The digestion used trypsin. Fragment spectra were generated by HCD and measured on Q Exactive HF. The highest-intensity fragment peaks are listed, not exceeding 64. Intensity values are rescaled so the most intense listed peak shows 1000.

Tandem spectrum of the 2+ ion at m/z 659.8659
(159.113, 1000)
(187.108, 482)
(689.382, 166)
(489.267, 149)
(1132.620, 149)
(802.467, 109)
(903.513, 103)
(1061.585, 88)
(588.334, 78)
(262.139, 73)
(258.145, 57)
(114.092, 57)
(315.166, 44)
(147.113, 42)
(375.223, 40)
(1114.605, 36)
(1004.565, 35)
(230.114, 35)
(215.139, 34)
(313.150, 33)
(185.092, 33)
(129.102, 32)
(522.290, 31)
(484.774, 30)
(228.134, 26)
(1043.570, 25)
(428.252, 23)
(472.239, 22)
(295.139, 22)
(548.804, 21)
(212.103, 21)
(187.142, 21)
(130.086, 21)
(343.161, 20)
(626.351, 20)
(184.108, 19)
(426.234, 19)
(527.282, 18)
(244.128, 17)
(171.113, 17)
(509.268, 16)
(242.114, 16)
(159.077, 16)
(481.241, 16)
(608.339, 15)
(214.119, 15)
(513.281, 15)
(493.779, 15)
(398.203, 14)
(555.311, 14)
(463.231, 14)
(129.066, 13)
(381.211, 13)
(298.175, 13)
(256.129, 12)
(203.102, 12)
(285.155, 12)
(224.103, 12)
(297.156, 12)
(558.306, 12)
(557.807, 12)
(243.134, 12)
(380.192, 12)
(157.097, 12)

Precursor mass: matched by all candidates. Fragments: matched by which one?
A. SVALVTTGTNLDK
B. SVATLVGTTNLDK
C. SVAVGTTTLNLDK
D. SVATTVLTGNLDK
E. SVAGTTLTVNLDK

The answer is SVAGTTLTVNLDK, option E. Number of matched b and y ions: 8 for A, 8 for B, 8 for C, 8 for D and 14 for E.

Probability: 99%
Peak labels: 129.066: int AG; 129.102: y1-H2O; 130.086: y1-NH3; 147.113: y1; 159.077: int GT; 159.113: a2; 171.113: int VA; 185.092: int TT-H2O; 187.108: b2; 187.142: int TL-CO; 203.102: int TT; 212.103: int AGT-H2O; 214.119: int VN; 215.139: int TL; 228.134: int NL; 230.114: int AGT; 244.128: y2-H2O; 258.145: b3; 262.139: y2; 297.156: b4-H2O; 315.166: b4; 343.161: int NLD; 375.223: y3; 398.203: b5-H2O; 428.252: int LTVN; 472.239: y4-NH3; 489.267: y4; 493.779: y9-H2O^2; 522.290: y10-H2O^2; 557.807: y11-H2O^2; 558.306: y11-H2O^2+i; 588.334: y5; 689.382: y6; 802.467: y7; 903.513: y8; 1004.565: y9; 1043.570: y10-H2O; 1061.585: y10; 1114.605: y11-H2O; 1132.620: y11